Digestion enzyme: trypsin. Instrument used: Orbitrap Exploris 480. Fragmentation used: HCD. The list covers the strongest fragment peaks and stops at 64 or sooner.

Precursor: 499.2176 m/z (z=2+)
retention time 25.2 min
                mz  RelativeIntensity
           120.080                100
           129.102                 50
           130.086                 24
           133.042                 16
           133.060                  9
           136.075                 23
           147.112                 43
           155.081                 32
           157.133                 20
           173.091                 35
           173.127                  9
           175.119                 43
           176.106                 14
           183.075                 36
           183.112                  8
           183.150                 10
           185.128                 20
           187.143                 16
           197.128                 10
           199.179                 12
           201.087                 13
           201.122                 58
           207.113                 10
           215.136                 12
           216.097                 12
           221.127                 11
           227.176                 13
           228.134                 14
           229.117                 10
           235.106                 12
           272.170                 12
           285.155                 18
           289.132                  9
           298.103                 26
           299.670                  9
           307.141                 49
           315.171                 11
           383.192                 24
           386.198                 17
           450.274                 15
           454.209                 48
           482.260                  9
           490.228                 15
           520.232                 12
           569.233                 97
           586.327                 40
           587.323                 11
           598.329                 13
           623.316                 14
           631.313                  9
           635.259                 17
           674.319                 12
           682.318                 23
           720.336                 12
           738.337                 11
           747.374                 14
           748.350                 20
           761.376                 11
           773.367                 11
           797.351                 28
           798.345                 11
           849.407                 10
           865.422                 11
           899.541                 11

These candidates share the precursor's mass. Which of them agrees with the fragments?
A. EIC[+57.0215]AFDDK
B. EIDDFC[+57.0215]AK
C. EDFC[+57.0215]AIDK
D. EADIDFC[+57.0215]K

It is D, EADIDFC[+57.0215]K.

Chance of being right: 99%
Peak annotations: y1 (147.112) | y2 (307.141) | y3 (454.209) | y4 (569.233) | y5 (682.318) | y6 (797.351) | b2 (201.087) | y1-H2O (129.102) | y1-NH3 (130.086) | y2-H2O (289.132) | b2-H2O (183.075) | b3-H2O (298.103) | a2 (173.091) | immonium F (120.080) | immonium C(cam) (133.042)